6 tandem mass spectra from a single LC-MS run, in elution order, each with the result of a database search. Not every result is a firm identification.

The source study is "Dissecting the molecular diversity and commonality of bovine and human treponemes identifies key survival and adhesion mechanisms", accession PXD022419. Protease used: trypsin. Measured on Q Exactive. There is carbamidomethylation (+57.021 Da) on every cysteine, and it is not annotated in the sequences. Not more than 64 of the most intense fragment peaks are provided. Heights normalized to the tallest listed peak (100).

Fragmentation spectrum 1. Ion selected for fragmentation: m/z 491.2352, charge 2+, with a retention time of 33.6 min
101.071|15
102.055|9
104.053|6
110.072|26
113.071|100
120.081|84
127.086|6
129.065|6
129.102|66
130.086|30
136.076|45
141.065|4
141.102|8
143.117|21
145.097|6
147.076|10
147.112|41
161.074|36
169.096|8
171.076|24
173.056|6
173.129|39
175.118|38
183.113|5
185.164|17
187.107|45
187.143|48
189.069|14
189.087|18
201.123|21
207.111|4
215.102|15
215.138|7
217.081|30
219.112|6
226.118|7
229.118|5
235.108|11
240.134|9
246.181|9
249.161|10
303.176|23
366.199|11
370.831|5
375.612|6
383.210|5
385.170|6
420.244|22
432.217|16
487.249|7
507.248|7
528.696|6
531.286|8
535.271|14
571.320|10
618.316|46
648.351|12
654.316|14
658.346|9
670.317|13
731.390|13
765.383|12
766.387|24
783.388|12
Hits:
  TDFSVEQR - 99%
Mods: none | Calculated monoisotopic mass: 980.4563 Da | Backbone bonds with an ion: 6 of 7
Marked peaks: 101.071 = immonium Q, 102.055 = immonium E, 120.081 = immonium F, 175.118 = y1, 189.087 = a2, 217.081 = b2, 303.176 = y2, 432.217 = y3, 531.286 = y4, 618.316 = y5, 765.383 = y6

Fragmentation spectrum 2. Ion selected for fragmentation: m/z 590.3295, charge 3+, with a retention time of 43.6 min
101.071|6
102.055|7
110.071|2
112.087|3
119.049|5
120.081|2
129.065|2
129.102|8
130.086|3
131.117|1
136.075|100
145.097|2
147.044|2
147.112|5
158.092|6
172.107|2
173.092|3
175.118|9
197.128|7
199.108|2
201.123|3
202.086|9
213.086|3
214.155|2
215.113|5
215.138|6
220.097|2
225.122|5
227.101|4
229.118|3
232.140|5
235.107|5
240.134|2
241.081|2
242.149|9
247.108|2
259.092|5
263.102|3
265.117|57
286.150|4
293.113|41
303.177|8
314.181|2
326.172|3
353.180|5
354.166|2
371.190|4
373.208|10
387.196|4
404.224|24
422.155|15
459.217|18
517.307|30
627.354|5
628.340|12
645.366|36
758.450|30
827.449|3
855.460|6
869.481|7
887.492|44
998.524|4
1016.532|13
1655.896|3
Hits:
  IDLLRDEITAQKPEK - 65%
Marked peaks: 101.071 = immonium Q, 102.055 = immonium E, 112.087 = immonium R-NH3, 129.102 = y1-H2O, 130.086 = y1-NH3, 147.112 = y1, 201.123 = a2, 229.118 = b2, 242.149 = y4-H2O^2+, 373.208 = y3, 855.460 = b7, 1655.896 = y14
Probable second peptide in the scan: YEELQITAGR, charge 2, m/z 590.30; its peaks: 175.118 = y1, 232.140 = y2, 293.113 = b2, 303.177 = y3, 404.224 = y4, 422.155 = b3, 517.307 = y5, 645.366 = y6, 758.450 = y7, 887.492 = y8, 1016.532 = y9

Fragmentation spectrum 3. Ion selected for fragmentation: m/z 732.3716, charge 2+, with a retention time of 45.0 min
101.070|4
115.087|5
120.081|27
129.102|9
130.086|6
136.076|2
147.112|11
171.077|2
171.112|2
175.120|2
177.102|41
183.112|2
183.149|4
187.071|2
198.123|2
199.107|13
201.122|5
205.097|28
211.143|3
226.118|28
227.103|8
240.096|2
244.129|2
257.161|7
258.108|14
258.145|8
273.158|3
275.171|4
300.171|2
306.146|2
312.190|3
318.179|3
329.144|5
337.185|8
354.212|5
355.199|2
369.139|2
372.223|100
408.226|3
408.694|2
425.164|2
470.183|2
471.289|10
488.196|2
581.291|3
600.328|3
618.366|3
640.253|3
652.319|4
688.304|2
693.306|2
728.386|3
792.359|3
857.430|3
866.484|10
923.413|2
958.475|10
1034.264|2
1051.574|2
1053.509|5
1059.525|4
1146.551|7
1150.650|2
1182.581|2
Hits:
  GFLSTTEQEVPQK - 99%
Mods: none | Calculated monoisotopic mass: 1462.7304 Da | Backbone bonds with an ion: 11 of 12
Marked peaks: 101.070 = immonium Q, 120.081 = immonium F, 129.102 = y1-H2O, 130.086 = y1-NH3, 147.112 = y1, 177.102 = a2, 183.112 = int. LS-H2O, 198.123 = int. PQ-CO, 201.122 = int. LS, 205.097 = b2, 226.118 = int. PQ, 240.096 = int. EQ-H2O, 257.161 = y2-H2O, 258.108 = int. EQ, 258.145 = y2-NH3, 275.171 = y2, 300.171 = b3-H2O, 318.179 = b3, 354.212 = y3-H2O, 355.199 = y3-NH3, 372.223 = y3, 471.289 = y4, 488.196 = int. TEQE, 600.328 = y5, 728.386 = y6, 857.430 = y7, 958.475 = y8, 1059.525 = y9, 1146.551 = y10

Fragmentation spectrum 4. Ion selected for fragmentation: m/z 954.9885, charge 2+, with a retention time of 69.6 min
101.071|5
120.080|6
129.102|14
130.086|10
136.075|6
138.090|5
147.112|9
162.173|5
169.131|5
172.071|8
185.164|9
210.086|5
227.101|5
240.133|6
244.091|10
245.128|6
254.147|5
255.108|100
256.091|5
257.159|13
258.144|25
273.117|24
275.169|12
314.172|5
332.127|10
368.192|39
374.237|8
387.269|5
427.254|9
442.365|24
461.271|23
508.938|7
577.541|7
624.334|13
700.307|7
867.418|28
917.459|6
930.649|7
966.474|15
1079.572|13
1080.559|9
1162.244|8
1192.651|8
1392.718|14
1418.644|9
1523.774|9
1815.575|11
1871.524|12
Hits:
  NGTIMAELLVDQYSVQK - 99%
Mods: none | Calculated monoisotopic mass: 1907.9663 Da | Backbone bonds with an ion: 13 of 16
Marked peaks: 101.071 = immonium Q, 129.102 = y1-H2O, 130.086 = y1-NH3, 136.075 = immonium Y, 147.112 = y1, 172.071 = b2, 244.091 = int. DQ, 245.128 = a3, 255.108 = b3-H2O, 256.091 = b3-NH3, 257.159 = y2-H2O, 258.144 = y2-NH3, 273.117 = b3, 275.169 = y2, 314.172 = int. AEL, 332.127 = int. MAE, 368.192 = b4-H2O, 374.237 = y3, 427.254 = int. AELL, 461.271 = y4, 624.334 = y5, 700.307 = b7-NH3, 867.418 = y7, 966.474 = y8, 1079.572 = y9, 1192.651 = y10, 1392.718 = y12, 1523.774 = y13

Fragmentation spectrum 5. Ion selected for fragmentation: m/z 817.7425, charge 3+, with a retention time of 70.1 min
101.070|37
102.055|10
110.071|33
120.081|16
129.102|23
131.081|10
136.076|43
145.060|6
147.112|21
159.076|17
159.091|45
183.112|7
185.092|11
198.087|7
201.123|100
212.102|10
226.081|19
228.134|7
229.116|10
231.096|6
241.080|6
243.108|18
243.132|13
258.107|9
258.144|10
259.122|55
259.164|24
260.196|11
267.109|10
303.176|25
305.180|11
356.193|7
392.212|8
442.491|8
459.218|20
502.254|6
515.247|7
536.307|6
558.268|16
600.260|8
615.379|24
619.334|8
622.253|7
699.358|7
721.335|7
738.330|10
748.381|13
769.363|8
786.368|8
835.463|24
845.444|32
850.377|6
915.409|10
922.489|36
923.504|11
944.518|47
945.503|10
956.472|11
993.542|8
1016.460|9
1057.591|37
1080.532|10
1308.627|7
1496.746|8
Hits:
  SGIEGAALEQWSAASASGYGGQLLK - 90%
Mods: none | Calculated monoisotopic mass: 2450.2078 Da | Backbone bonds with an ion: 11 of 24
Marked peaks: 101.070 = immonium Q, 102.055 = immonium E, 129.102 = y1-H2O, 136.076 = immonium Y, 145.060 = b2, 147.112 = y1, 159.091 = immonium W, 243.108 = int. GGQ, 258.107 = int. EGA, 258.144 = b3, 260.196 = y2, 356.193 = int. GGQL, 515.247 = b6, 615.379 = y6, 699.358 = b8, 748.381 = y15^2+, 835.463 = y8, 922.489 = y9, 956.472 = b10, 993.542 = y10

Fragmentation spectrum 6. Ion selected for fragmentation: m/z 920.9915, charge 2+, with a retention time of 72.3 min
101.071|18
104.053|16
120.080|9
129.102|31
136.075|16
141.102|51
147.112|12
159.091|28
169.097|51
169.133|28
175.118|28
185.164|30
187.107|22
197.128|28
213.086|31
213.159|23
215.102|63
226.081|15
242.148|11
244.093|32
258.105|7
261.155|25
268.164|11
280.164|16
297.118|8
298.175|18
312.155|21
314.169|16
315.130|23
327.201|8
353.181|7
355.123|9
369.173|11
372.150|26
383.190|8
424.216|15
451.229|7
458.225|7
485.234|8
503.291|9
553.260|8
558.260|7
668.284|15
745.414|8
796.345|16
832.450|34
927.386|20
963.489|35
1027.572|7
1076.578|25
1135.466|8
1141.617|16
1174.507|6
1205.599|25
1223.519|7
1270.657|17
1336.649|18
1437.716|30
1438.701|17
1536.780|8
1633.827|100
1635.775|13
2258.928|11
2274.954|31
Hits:
  LSGEALENALVEGLAAQR - 90%
Mods: none | Calculated monoisotopic mass: 1839.9690 Da | Backbone bonds with an ion: 5 of 17
Marked peaks: 101.071 = immonium Q, 175.118 = y1, 369.173 = b4-H2O, 458.225 = b5, 1027.572 = y10, 1141.617 = y11, 1270.657 = y12
Probable second peptide in the scan: IVNEQIQADLPVTMEIMSLEEAKR, charge 3, m/z 919.81; its peaks: 213.159 = b2, 327.201 = b3, 745.414 = y6, 1205.599 = y10, 1336.649 = y11